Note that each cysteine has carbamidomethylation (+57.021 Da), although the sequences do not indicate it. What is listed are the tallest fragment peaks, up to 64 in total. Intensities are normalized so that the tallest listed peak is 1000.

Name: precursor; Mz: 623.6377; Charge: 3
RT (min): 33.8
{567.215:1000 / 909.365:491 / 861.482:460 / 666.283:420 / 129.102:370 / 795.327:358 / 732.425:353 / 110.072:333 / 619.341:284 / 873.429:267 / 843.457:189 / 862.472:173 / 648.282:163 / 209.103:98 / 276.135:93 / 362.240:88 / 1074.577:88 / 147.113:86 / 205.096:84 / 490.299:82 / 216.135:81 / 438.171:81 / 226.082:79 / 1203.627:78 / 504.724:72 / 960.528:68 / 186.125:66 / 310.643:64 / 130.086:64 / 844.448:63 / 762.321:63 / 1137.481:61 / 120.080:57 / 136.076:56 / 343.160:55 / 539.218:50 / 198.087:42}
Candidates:
#1 HADNEVENVELEQSKK (confidence 99%)
Matched intensity: 75% | Protein match: Nop domain-containing protein (LOC101263757, A0A3Q7J2J4) | Organism: Solanum lycopersicum | Precursor neutral mass: 1867.891 Da
Annotated peaks: 110.072 imm. H | 129.102 y1-H2O+ | 130.086 y1-NH3+ | 147.113 y1+ | 209.103 b2+ | 216.135 int SK | 343.160 int NEV | 362.240 y3+ | 438.171 b4+ | 490.299 y4+ | 504.724 b9++ | 539.218 a5+ | 567.215 b5+ | 619.341 y5+ | 666.283 b6+ | 732.425 y6+ | 795.327 b7+ | 843.457 y7-H2O+ | 844.448 y7-NH3+ | 909.365 b8+ | 960.528 y8+ | 1074.577 y9+ | 1137.481 b10+ | 1203.627 y10+

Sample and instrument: Organism: Solanum lycopersicum. Recorded for this sample: strain: Micro-Tom; material: stamens from 10 mm floral buds. The sample was digested using trypsin. What were the spectra measured on? Q Exactive.